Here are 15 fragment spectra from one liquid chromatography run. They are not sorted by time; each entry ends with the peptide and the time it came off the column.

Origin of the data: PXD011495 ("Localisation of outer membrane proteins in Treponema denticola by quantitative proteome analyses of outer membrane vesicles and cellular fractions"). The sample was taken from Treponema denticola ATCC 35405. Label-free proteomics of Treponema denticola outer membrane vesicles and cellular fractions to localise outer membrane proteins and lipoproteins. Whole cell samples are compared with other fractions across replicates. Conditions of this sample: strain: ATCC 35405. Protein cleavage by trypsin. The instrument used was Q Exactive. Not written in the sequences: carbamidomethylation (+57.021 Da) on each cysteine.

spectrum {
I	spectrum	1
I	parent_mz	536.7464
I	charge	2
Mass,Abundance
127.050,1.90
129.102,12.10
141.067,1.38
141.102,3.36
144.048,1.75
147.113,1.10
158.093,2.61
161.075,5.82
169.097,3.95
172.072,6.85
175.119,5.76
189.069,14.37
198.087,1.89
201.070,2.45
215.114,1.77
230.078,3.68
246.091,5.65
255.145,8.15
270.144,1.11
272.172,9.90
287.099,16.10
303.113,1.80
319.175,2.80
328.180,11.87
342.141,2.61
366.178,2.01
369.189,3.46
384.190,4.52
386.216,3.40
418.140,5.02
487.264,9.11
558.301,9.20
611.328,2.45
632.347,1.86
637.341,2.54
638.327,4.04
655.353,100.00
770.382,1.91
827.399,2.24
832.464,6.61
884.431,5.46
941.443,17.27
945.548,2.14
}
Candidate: MGGGDPATNPR
Confidence in the match: very strong, 99%
Identified fragments: [(141.102, "internal PA-CO"), (158.093, "y1-NH3"), (161.075, "a2"), (169.097, "internal PA"), (172.072, "internal GGG"), (175.119, "y1"), (189.069, "b2"), (230.078, "internal GGD"), (246.091, "b3"), (255.145, "y2-NH3"), (270.144, "internal PAT"), (272.172, "y2"), (287.099, "internal GGGD"), (303.113, "b4"), (319.175, "y6-H2O^2"), (328.180, "y6^2"), (369.189, "y3-NH3"), (384.190, "internal PATN"), (386.216, "y3"), (418.140, "b5"), (487.264, "y4"), (558.301, "y5"), (637.341, "y6-H2O"), (638.327, "y6-NH3"), (655.353, "y6"), (770.382, "y7"), (827.399, "y8"), (884.431, "y9"), (941.443, "y10")]
Eluted at 22.1 min

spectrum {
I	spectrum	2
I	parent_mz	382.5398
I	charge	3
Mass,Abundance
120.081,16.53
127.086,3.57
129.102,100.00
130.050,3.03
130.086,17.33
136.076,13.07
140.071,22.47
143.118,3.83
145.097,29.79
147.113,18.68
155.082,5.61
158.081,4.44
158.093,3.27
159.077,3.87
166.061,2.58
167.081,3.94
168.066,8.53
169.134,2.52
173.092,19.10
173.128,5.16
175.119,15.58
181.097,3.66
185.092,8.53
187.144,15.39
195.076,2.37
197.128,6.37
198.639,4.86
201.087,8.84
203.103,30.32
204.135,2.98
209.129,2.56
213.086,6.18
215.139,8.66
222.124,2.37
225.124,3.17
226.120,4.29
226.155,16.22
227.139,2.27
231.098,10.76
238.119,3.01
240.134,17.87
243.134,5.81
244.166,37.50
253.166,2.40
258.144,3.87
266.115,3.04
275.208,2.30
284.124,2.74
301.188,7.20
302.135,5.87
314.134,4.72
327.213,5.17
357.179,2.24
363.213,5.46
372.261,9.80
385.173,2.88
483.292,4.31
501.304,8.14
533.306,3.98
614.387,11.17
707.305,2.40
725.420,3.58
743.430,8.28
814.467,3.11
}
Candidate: TETAELEKPK
Confidence in the match: very strong, 99%
Identified fragments: [(129.102, "y1-H2O"), (130.086, "y1-NH3"), (147.113, "y1"), (203.103, "a2"), (213.086, "b2-H2O"), (226.155, "y2-H2O"), (227.139, "y2-NH3"), (231.098, "b2"), (244.166, "y2"), (284.124, "internal ETA-H2O"), (302.135, "internal ETA"), (314.134, "b3-H2O"), (363.213, "y6-H2O^2"), (372.261, "y3"), (385.173, "b4-H2O"), (483.292, "y4-H2O"), (501.304, "y4"), (614.387, "y5"), (725.420, "y6-H2O"), (743.430, "y6"), (814.467, "y7")]
Eluted at 24.0 min

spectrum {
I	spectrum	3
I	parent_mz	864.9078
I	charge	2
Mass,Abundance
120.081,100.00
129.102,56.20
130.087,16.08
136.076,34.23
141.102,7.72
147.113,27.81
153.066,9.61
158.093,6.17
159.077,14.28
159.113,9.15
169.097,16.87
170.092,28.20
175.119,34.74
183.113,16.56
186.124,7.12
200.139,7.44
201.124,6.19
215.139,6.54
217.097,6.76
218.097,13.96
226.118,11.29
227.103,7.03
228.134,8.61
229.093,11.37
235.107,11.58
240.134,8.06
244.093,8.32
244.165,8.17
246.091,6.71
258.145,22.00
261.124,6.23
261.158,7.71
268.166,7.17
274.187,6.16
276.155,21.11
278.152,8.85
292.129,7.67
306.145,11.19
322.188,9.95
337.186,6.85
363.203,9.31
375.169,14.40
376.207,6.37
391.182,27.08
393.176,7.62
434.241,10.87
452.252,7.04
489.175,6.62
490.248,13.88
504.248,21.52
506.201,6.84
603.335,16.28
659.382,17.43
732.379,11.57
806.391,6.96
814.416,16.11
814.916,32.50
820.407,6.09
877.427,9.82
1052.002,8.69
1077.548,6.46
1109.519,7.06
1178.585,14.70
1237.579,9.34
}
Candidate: TGFSVNNNYELVDEK
Confidence in the match: very strong, 99%
Identified fragments: [(120.081, "F immonium"), (129.102, "y1-H2O"), (130.087, "y1-NH3"), (136.076, "Y immonium"), (147.113, "y1"), (159.077, "b2"), (258.145, "y2-H2O"), (276.155, "y2"), (278.152, "a3"), (292.129, "internal GFS"), (306.145, "b3"), (375.169, "b4-H2O"), (391.182, "y3"), (393.176, "b4"), (490.248, "y4"), (506.201, "internal NNNY"), (603.335, "y5"), (732.379, "y6"), (877.427, "y7-H2O"), (1237.579, "y10")]
Eluted at 60.1 min

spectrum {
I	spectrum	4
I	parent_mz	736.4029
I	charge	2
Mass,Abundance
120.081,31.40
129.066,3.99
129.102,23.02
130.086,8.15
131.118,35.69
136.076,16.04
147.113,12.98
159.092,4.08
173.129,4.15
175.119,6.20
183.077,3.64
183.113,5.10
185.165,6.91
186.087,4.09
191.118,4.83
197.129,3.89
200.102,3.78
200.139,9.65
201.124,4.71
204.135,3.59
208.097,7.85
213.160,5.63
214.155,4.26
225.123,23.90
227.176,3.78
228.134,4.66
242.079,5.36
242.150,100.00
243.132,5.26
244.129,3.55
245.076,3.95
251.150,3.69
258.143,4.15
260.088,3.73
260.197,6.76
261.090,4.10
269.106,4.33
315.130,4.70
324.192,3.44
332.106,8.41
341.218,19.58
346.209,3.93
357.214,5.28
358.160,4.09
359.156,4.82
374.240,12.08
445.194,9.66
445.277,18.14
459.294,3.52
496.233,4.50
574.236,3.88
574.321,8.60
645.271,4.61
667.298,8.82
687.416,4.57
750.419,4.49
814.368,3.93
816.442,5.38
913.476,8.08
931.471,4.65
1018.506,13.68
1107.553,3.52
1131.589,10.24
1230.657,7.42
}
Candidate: LQVLSDELEANIK
Confidence in the match: very strong, 99%
Identified fragments: [(129.102, "y1-H2O"), (130.086, "y1-NH3"), (147.113, "y1"), (173.129, "internal LS-CO"), (183.113, "internal LS-H2O"), (185.165, "internal VL-CO"), (186.087, "internal AN"), (200.139, "internal QV-CO"), (201.124, "internal LS"), (213.160, "internal VL"), (214.155, "a2"), (225.123, "b2-NH3"), (228.134, "internal QV"), (242.150, "b2"), (243.132, "internal EL"), (245.076, "internal DE"), (260.197, "y2"), (315.130, "internal EAN"), (324.192, "b3-NH3"), (341.218, "b3"), (357.214, "y3-NH3"), (358.160, "internal DEL"), (374.240, "y3"), (445.194, "internal LSDE"), (445.277, "y4"), (574.321, "y5"), (816.442, "y7"), (931.471, "y8"), (1018.506, "y9"), (1131.589, "y10"), (1230.657, "y11")]
Eluted at 69.7 min

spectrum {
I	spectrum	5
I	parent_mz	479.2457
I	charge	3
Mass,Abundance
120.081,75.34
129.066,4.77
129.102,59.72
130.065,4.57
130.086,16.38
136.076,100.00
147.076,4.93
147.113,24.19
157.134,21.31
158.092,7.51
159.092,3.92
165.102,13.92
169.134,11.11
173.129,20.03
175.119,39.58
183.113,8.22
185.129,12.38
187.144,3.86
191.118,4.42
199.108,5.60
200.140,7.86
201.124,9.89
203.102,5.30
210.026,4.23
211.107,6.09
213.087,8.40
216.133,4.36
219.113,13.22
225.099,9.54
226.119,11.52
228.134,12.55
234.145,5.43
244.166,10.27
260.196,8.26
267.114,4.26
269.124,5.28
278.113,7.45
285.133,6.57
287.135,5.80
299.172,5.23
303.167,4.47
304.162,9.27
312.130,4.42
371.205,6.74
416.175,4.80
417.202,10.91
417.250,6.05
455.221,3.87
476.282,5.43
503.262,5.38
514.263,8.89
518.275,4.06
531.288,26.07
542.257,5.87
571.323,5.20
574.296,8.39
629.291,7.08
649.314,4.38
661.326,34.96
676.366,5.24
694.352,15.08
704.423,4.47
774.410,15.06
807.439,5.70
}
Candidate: SSKNPDLYNIER
Confidence in the match: very strong, 99%
Identified fragments: [(136.076, "Y immonium"), (147.076, "a2"), (158.092, "y1-NH3"), (175.119, "y1"), (287.135, "y2-NH3"), (303.167, "b3"), (304.162, "y2"), (417.250, "y3"), (514.263, "b5"), (531.288, "y4"), (629.291, "b6"), (694.352, "y5"), (807.439, "y6")]
Eluted at 37.6 min

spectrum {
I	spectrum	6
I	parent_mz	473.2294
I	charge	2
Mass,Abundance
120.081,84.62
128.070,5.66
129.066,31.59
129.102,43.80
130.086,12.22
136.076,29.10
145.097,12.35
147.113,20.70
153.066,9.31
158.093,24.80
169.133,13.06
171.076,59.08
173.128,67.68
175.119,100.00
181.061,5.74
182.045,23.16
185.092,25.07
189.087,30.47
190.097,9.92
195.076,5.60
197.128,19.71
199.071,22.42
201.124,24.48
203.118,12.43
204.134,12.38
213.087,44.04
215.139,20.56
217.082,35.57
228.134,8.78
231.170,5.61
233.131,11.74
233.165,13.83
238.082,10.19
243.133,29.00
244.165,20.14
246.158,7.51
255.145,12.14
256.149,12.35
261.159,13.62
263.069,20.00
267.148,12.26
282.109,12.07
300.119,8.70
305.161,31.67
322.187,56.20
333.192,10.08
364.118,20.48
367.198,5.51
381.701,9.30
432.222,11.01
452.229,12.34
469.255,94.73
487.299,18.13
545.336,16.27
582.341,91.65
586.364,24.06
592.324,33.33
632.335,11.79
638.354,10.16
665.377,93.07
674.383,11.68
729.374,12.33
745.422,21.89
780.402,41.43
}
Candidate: TDM(+15.99)LFFR
Confidence in the match: very strong, 99%
Identified fragments: [(120.081, "F immonium"), (158.093, "y1-NH3"), (175.119, "y1"), (189.087, "a2"), (199.071, "b2-H2O"), (217.082, "b2"), (300.119, "b3-CH4SO"), (305.161, "y2-NH3"), (322.187, "y2"), (364.118, "b3"), (452.229, "y3-NH3"), (469.255, "y3"), (582.341, "y4"), (665.377, "y5-CH4SO"), (729.374, "y5"), (780.402, "y6-CH4SO")]
Eluted at 58.6 min

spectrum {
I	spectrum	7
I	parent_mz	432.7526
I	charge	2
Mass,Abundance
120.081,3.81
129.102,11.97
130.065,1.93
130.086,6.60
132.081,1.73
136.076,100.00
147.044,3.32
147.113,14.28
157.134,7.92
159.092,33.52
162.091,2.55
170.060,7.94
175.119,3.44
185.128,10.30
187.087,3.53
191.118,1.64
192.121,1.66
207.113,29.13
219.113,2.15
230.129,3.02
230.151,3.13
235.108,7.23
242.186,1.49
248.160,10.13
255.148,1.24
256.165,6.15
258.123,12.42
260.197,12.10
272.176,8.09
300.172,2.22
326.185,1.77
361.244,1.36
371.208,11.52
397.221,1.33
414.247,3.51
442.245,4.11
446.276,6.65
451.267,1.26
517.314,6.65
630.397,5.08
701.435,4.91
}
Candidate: YALAWIK
Confidence in the match: very strong, 99%
Identified fragments: [(129.102, "y1-H2O"), (130.086, "y1-NH3"), (136.076, "Y immonium"), (147.113, "y1"), (157.134, "internal AL-CO"), (159.092, "W immonium"), (185.128, "internal AL"), (207.113, "a2"), (230.129, "internal AW-CO"), (235.108, "b2"), (242.186, "y2-H2O"), (256.165, "internal ALA"), (258.123, "internal AW"), (260.197, "y2"), (272.176, "internal WI-CO"), (300.172, "internal WI"), (371.208, "internal LAW"), (442.245, "internal ALAW"), (446.276, "y3"), (517.314, "y4"), (630.397, "y5"), (701.435, "y6")]
Eluted at 65.2 min

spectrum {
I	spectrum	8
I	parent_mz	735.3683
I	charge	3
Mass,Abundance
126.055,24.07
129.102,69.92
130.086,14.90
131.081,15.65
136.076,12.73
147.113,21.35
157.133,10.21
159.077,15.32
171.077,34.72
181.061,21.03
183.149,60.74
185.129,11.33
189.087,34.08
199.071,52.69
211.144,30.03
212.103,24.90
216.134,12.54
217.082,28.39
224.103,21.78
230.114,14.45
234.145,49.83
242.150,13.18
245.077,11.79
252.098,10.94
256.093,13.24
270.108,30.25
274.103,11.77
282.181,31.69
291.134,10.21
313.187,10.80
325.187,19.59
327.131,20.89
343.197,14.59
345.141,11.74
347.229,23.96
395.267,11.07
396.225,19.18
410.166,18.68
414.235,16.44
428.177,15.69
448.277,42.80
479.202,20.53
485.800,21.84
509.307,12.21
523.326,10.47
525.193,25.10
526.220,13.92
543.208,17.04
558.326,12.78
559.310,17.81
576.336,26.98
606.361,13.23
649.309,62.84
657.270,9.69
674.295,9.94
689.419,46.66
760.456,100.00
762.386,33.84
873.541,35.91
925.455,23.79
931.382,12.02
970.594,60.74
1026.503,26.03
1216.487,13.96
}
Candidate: ESAGTDMKENGNPLALQTLSK
Confidence in the match: very strong, 99%
Identified fragments: [(129.102, "y1-H2O"), (130.086, "y1-NH3"), (131.081, "internal SA-CO"), (147.113, "y1"), (157.133, "internal LA-CO"), (159.077, "internal SA"), (183.149, "internal PL-CO"), (185.129, "internal LA"), (189.087, "a2"), (199.071, "b2-H2O"), (211.144, "internal PL"), (212.103, "internal NP"), (216.134, "y2-H2O"), (217.082, "b2"), (230.114, "internal QT"), (234.145, "y2"), (242.150, "internal LQ"), (256.093, "internal GTD-H2O"), (270.108, "b3-H2O"), (274.103, "internal GTD"), (282.181, "internal PLA"), (313.187, "internal ALQ"), (325.187, "internal NPL"), (327.131, "b4-H2O"), (343.197, "internal LQT"), (345.141, "b4"), (347.229, "y3"), (395.267, "internal PLAL"), (396.225, "internal NPLA"), (414.235, "internal ALQT"), (428.177, "b5-H2O"), (448.277, "y4"), (485.800, "y9^2"), (523.326, "internal PLALQ"), (543.208, "b6-H2O"), (558.326, "y5-H2O"), (559.310, "y5-NH3"), (576.336, "y5"), (657.270, "b13-H2O^2"), (689.419, "y6"), (760.456, "y7"), (873.541, "y8"), (931.382, "b9-H2O"), (970.594, "y9"), (1216.487, "b12-H2O")]
Probably co-isolated: EDAETYIGLGCSR/2 at m/z 735.83, with b2 245.077, y4 479.202, y6 649.309, y8 925.455, y9 1026.503
Eluted at 56.1 min

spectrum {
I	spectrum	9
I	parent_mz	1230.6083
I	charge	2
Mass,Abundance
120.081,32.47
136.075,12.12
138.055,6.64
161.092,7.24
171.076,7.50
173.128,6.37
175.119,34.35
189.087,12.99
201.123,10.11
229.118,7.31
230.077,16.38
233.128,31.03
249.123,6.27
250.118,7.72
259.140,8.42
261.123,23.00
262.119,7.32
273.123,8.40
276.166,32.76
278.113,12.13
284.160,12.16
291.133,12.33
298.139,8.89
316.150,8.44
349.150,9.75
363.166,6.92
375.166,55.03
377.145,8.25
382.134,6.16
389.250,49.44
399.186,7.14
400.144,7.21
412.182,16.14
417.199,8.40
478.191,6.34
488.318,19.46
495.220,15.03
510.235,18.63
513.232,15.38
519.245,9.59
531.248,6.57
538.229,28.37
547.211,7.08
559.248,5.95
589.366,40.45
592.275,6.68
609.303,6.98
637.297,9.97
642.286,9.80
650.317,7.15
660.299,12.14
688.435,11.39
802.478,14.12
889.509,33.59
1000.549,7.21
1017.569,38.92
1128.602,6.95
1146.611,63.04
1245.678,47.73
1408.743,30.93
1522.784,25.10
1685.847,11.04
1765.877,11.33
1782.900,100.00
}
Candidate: TSLDGGFPYNYVEQSNVTVITR
Confidence in the match: very strong, 99%
Identified fragments: [(120.081, "F immonium"), (136.075, "Y immonium"), (161.092, "a2"), (171.076, "b2-H2O"), (173.128, "internal SL-CO"), (175.119, "y1"), (189.087, "b2"), (201.123, "internal SL"), (229.118, "internal LD"), (230.077, "internal DGG"), (233.128, "internal PY-CO"), (250.118, "internal YN-CO"), (259.140, "y2-NH3"), (261.123, "internal PY"), (262.119, "internal GGF"), (276.166, "y2"), (278.113, "internal YN"), (284.160, "b3-H2O"), (298.139, "internal SLD-H2O"), (316.150, "internal SLD"), (375.166, "internal PYN"), (377.145, "internal DGGF"), (389.250, "y3"), (399.186, "b4-H2O"), (417.199, "b4"), (488.318, "y4"), (513.232, "b6-H2O"), (538.229, "internal PYNY"), (589.366, "y5"), (637.297, "internal PYNYV"), (660.299, "b7-H2O"), (688.435, "y6"), (802.478, "y7"), (889.509, "y8"), (1000.549, "y9-NH3"), (1017.569, "y9"), (1128.602, "y10-H2O"), (1146.611, "y10"), (1245.678, "y11"), (1408.743, "y12"), (1522.784, "y13"), (1685.847, "y14"), (1765.877, "y15-NH3"), (1782.900, "y15")]
Eluted at 76.4 min

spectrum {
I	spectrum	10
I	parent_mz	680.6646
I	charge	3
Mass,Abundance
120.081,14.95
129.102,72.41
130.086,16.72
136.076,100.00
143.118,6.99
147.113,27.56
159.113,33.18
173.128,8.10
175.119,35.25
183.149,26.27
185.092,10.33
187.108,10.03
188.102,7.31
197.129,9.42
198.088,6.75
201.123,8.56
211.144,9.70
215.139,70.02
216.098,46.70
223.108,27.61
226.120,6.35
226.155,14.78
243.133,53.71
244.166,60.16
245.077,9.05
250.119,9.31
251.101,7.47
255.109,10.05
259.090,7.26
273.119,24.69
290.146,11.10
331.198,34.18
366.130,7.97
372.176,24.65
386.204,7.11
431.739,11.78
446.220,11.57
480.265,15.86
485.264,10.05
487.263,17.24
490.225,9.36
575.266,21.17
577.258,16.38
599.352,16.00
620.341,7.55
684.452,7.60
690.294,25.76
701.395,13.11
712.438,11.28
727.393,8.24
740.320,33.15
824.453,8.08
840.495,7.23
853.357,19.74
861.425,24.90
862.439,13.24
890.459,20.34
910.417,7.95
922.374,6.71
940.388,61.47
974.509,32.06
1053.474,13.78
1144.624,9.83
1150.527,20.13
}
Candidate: LEEIKNYPISYDEDSPK
Confidence in the match: very strong, 99%
Identified fragments: [(129.102, "y1-H2O"), (130.086, "y1-NH3"), (136.076, "Y immonium"), (147.113, "y1"), (173.128, "internal IS-CO"), (183.149, "internal PI-CO"), (185.092, "internal SP"), (201.123, "internal IS"), (211.144, "internal PI"), (215.139, "a2"), (223.108, "internal SY-CO"), (226.155, "y2-H2O"), (243.133, "b2"), (244.166, "y2"), (245.077, "internal DE"), (251.101, "internal SY"), (259.090, "internal EE"), (331.198, "y3"), (366.130, "internal SYD"), (372.176, "b3"), (446.220, "y4"), (485.264, "b4"), (575.266, "y5"), (690.294, "y6"), (727.393, "b6"), (853.357, "y7"), (890.459, "b7"), (922.374, "y8-H2O"), (940.388, "y8"), (1053.474, "y9"), (1150.527, "y10")]
Probably co-isolated: IRELSIQSSNGIYSAEDR/3 at m/z 680.01, with y1 175.119, y2 290.146, y4 490.225, y5 577.258, b5 599.352, b6 712.438, y6 740.320, b7 840.495
Eluted at 52.9 min

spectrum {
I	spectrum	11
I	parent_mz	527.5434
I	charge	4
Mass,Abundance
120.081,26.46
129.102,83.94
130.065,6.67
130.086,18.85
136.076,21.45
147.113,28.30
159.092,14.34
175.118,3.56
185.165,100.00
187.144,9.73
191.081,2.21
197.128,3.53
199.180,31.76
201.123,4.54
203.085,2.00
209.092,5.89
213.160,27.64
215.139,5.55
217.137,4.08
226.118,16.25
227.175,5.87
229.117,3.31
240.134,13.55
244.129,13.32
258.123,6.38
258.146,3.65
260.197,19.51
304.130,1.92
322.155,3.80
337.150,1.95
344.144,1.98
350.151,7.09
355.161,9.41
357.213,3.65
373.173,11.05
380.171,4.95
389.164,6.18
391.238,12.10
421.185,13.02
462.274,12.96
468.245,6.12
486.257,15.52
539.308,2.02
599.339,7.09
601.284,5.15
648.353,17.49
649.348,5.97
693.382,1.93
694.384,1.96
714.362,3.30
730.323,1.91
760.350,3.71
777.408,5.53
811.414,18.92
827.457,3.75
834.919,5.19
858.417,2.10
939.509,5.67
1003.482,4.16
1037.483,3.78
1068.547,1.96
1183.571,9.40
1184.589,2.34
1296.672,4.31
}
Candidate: LVIIDKEIDEKYWAMLK
Confidence in the match: very strong, 99%
Identified fragments: [(129.102, "y1-H2O"), (130.086, "y1-NH3"), (136.076, "Y immonium"), (147.113, "y1"), (159.092, "W immonium"), (185.165, "a2"), (199.180, "internal II-CO"), (201.123, "internal ID-CO"), (203.085, "internal AM"), (213.160, "b2"), (227.175, "internal II"), (229.117, "internal ID"), (240.134, "internal KE-H2O"), (244.129, "internal DK"), (258.123, "internal WA"), (258.146, "internal KE"), (260.197, "y2"), (322.155, "internal YW-CO"), (350.151, "internal YW"), (355.161, "internal DKE-H2O"), (357.213, "internal IDK"), (373.173, "internal DKE"), (389.164, "internal WAM"), (391.238, "y3"), (421.185, "internal YWA"), (462.274, "y4"), (486.257, "internal IDKE"), (648.353, "y5"), (777.408, "y12^2"), (811.414, "y6"), (834.919, "y13^2"), (939.509, "y7"), (1068.547, "y8"), (1183.571, "y9"), (1296.672, "y10")]
Eluted at 75.8 min

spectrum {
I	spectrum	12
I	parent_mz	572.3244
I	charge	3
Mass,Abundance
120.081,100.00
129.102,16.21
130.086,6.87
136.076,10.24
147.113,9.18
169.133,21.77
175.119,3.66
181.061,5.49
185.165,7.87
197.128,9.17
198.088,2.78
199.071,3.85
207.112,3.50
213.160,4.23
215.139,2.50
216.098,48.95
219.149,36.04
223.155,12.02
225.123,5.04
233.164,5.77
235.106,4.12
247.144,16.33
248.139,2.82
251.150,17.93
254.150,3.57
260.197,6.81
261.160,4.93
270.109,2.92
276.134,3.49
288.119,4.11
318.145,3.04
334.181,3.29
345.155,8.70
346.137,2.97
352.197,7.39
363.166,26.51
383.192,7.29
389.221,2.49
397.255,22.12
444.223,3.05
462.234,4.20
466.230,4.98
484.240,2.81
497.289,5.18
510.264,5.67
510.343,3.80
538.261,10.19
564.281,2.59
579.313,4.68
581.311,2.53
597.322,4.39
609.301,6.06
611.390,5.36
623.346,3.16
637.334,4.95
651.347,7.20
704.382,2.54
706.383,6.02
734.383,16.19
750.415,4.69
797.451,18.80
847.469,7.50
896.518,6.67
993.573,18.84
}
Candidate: VFSQFLPVGETIHIK
Confidence in the match: very strong, 99%
Identified fragments: [(120.081, "F immonium"), (129.102, "y1-H2O"), (130.086, "y1-NH3"), (147.113, "y1"), (169.133, "internal PV-CO"), (197.128, "internal PV"), (198.088, "internal SQ-H2O"), (207.112, "internal FS-CO"), (215.139, "internal TI"), (216.098, "internal SQ"), (219.149, "a2"), (223.155, "internal IH-CO"), (233.164, "internal FL-CO"), (235.106, "internal FS"), (247.144, "b2"), (248.139, "internal QF-CO"), (251.150, "internal IH"), (254.150, "internal PVG"), (260.197, "y2"), (261.160, "internal FL"), (270.109, "internal GET-H2O"), (276.134, "internal QF"), (288.119, "internal GET"), (345.155, "internal FSQ-H2O"), (352.197, "internal TIH"), (363.166, "internal FSQ"), (383.192, "internal PVGE"), (389.221, "internal QFL"), (397.255, "y3"), (444.223, "b4-H2O"), (462.234, "b4"), (484.240, "internal PVGET"), (497.289, "y9^2"), (510.343, "y4"), (581.311, "a5"), (597.322, "internal PVGETI"), (609.301, "b5"), (611.390, "y5"), (704.382, "b6-H2O"), (797.451, "y7"), (896.518, "y8"), (993.573, "y9")]
Eluted at 75.4 min

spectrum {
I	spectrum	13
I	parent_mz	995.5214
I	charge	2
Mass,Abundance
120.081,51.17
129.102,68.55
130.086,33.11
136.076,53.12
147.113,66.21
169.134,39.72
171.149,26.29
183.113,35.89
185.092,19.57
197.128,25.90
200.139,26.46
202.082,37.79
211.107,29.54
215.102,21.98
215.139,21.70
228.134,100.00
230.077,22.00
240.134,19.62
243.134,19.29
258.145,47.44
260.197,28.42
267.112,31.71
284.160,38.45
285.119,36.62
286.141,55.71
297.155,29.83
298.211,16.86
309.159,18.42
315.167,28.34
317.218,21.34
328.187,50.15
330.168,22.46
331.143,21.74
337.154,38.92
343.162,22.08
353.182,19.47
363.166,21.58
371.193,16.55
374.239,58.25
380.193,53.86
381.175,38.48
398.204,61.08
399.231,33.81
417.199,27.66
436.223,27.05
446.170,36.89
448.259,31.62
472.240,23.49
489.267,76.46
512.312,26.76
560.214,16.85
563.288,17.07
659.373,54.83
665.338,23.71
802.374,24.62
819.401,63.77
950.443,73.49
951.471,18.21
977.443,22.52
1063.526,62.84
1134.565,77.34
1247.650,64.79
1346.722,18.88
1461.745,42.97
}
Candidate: LNSTIDVLALMCGIDNLK
Confidence in the match: very strong, 99%
Identified fragments: [(129.102, "y1-H2O"), (130.086, "y1-NH3"), (147.113, "y1"), (197.128, "internal TI-H2O"), (200.139, "a2"), (202.082, "internal NS"), (211.107, "b2-NH3"), (215.102, "internal DV"), (215.139, "internal TI"), (228.134, "b2"), (230.077, "internal DN"), (260.197, "y2"), (286.141, "internal GID"), (297.155, "b3-H2O"), (298.211, "internal LAL"), (315.167, "b3"), (328.187, "internal IDV"), (330.168, "internal TID"), (331.143, "internal CGI"), (343.162, "internal IDN"), (374.239, "y3"), (398.204, "b4-H2O"), (417.199, "internal STID"), (446.170, "internal CGID"), (472.240, "y4-NH3"), (489.267, "y4"), (659.373, "y6"), (802.374, "y7-NH3"), (819.401, "y7"), (950.443, "y8"), (1063.526, "y9"), (1134.565, "y10"), (1247.650, "y11"), (1346.722, "y12"), (1461.745, "y13")]
Eluted at 81.2 min

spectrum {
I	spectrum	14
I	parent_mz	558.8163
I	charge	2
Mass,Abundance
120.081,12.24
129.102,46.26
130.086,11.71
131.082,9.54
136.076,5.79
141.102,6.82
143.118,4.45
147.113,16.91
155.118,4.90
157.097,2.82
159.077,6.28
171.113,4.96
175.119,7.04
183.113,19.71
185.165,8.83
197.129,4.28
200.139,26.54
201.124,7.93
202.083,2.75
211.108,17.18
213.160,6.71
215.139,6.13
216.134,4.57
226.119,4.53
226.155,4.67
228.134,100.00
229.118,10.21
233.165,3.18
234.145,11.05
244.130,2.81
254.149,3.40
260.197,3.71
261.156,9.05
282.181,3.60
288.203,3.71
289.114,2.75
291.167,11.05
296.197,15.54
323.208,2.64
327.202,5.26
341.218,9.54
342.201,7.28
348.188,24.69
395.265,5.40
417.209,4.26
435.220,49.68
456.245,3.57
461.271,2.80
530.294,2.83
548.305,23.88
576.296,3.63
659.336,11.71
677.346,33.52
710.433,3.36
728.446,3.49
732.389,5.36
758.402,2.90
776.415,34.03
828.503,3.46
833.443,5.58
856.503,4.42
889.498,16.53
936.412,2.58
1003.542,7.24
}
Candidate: INIVEISGGSK
Confidence in the match: very strong, 99%
Identified fragments: [(129.102, "y1-H2O"), (130.086, "y1-NH3"), (147.113, "y1"), (183.113, "internal IS-H2O"), (185.165, "internal IV-CO"), (200.139, "a2"), (201.124, "internal IS"), (202.083, "internal SGG"), (211.108, "b2-NH3"), (213.160, "internal IV"), (216.134, "y2-H2O"), (228.134, "b2"), (229.118, "internal VE"), (234.145, "y2"), (289.114, "internal SGGS"), (291.167, "y3"), (323.208, "b3-H2O"), (327.202, "internal NIV"), (341.218, "b3"), (342.201, "internal IVE"), (348.188, "y4"), (417.209, "y5-H2O"), (435.220, "y5"), (456.245, "internal NIVE"), (530.294, "y6-H2O"), (548.305, "y6"), (659.336, "y7-H2O"), (677.346, "y7"), (758.402, "y8-H2O"), (776.415, "y8"), (889.498, "y9"), (1003.542, "y10")]
Eluted at 53.7 min

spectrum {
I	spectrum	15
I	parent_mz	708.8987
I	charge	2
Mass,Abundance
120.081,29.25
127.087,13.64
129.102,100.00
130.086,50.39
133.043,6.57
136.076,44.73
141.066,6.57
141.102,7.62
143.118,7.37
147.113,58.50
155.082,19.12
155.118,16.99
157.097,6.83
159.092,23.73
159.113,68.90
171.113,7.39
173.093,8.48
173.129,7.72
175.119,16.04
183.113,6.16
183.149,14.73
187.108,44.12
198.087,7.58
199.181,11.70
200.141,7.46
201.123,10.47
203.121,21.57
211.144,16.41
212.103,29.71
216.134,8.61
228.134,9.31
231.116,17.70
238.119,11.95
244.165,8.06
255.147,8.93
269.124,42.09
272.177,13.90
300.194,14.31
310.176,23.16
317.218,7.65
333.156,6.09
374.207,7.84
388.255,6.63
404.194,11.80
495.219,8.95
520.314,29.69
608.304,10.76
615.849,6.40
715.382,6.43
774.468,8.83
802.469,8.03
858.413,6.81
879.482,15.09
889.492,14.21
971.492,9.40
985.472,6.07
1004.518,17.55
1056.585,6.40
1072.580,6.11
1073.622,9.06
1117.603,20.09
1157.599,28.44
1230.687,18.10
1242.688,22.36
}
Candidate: SVLLDDRVMAGIK
Confidence in the match: very strong, 99%
Identified fragments: [(129.102, "y1-H2O"), (130.086, "y1-NH3"), (147.113, "y1"), (159.113, "a2"), (187.108, "b2"), (300.194, "b3"), (317.218, "y3"), (388.255, "y4"), (615.849, "y11^2"), (774.468, "y7"), (889.492, "y8"), (1004.518, "y9"), (1117.603, "y10"), (1157.599, "b11"), (1230.687, "y11")]
Eluted at 63.0 min